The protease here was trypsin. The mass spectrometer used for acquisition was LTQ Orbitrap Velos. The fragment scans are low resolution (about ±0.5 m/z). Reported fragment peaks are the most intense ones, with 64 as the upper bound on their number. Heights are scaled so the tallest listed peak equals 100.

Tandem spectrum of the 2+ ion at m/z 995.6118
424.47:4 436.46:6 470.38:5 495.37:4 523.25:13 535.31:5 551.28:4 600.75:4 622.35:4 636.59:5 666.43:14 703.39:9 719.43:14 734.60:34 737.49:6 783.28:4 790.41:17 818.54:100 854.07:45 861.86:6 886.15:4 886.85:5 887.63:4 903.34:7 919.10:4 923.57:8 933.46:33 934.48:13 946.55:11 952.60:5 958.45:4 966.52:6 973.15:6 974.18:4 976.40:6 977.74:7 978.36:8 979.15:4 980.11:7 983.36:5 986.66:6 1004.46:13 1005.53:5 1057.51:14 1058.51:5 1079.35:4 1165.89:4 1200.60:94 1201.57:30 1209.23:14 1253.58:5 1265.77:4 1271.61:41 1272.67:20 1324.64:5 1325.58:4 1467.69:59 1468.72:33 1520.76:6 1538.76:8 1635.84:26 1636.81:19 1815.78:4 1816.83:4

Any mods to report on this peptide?
No, there is none to report.

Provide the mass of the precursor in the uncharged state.
Neutral mass: 1989.209 Da; formula: (m/z − 1.00728) × 2.

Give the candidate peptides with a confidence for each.
LAVAPAPVAPVAPVAPVPVVR, probability 0.99

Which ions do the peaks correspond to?
b6 (523.25) | y5-H2O (551.28) | y12^2 (600.75) | y6 (666.43) | b8 (719.43) | y15^2 (734.60) | y7 (737.49) | b9 (790.41) | y17^2 (818.54) | y18^2 (854.07) | y19^2 (903.34) | y9 (933.46) | y9 isotope (934.48) | a11 (958.45) | y10 (1004.46) | y10 isotope (1005.53) | b12 (1057.51) | b12 isotope (1058.51) | y12 (1200.60) | y12 isotope (1201.57) | b14 (1253.58) | y13 (1271.61) | y13 isotope (1272.67) | b15 (1324.64) | b15 isotope (1325.58) | y15 (1467.69) | y15 isotope (1468.72) | b17 (1520.76) | y16 (1538.76) | y17 (1635.84) | y17 isotope (1636.81)